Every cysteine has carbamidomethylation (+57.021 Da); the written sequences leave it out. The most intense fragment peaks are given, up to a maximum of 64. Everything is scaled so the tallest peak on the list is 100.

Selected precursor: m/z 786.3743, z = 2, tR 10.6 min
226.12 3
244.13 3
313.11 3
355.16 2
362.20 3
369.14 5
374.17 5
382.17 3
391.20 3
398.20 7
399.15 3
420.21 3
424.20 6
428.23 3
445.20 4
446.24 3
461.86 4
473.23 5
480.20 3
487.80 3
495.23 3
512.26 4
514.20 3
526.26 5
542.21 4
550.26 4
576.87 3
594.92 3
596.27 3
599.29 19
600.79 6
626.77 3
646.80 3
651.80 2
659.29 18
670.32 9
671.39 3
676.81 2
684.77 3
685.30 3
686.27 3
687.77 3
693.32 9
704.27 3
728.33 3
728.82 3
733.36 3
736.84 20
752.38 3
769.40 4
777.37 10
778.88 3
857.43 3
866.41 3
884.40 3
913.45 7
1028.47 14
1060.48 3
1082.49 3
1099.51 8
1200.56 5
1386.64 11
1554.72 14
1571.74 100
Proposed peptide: VSGQTADGSVASAHER
Estimated confidence: 99%
Modified residues: none
Molecular formula: C62H102N22O26
Calculated monoisotopic mass: 1570.7336 Da
Precursor error: +0.3 ppm
Explained intensity: 69%
Bond coverage: 11 of 15
From protein: Protein-glutamine gamma-glutamyltransferase-like C-terminal domain-containing protein (CCNA_03887, A0A0H3IA71)
Location: 3-18
Taxon: Caulobacter vibrioides
Observed mass: 1570.734 Da
Marked peaks:
- b3-H2O, 226.12
- b3, 244.13
- b4-NH3, 355.16
- SGQT internal, 374.17
- y8-NH3^2+, 420.21
- y3-NH3, 424.20
- b5, 473.23
- y4-NH3, 495.23
- y4, 512.26
- b6-H2O, 526.26
- y11^2+, 550.26
- y5, 599.29
- y12^2+, 600.79
- b7, 659.29
- y6, 670.32
- y14^2+, 693.32
- y15-NH3^2+, 728.33
- y15^2+, 736.84
- y7-NH3, 752.38
- y7, 769.40
- p-H2O^2+, 777.37
- b10-H2O, 884.40
- y9, 913.45
- y10, 1028.47
- b12, 1060.48
- y11-NH3, 1082.49
- y11, 1099.51
- y12, 1200.56
- p, 1571.74

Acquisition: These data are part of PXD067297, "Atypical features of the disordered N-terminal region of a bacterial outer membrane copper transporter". This one is from Caulobacter vibrioides NA1000. Sample conditions: strain: NA1000; medium: PYE. Protease used: trypsin. For these measurements the instrument was timsTOF Pro.